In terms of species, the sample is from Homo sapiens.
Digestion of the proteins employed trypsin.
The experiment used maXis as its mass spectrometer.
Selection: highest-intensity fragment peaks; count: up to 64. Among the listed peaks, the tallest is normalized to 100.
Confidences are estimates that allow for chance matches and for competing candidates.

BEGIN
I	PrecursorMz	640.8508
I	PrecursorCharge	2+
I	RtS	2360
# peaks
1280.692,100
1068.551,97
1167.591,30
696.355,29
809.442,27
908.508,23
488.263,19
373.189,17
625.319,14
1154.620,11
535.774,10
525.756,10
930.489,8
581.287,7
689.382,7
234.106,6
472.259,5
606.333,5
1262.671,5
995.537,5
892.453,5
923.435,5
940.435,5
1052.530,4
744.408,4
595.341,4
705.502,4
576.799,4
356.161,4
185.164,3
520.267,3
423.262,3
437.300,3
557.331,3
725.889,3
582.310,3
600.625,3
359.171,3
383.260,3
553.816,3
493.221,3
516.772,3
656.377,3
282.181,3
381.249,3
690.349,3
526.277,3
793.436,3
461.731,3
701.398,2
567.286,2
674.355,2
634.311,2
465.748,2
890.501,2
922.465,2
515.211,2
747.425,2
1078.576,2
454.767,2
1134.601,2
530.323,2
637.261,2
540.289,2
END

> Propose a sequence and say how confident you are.
LVC(cam)VLAHHFGK
Confidence in the match: confident

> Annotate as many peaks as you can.
y4: 488.263
y5: 625.319
y6: 696.355
y7: 809.442
y8: 908.508
y9: 1068.551
y10: 1167.591
b3: 373.189
b4: 472.259
b6: 656.377
b7: 793.436
b8: 930.489
b8++: 465.748
b10: 1134.601
a2: 185.164
prec: 1280.692
int VC(cam)V: 359.171

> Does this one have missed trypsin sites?
None were missed.

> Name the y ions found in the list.
y4, y5, y6, y7, y8, y9 and y10.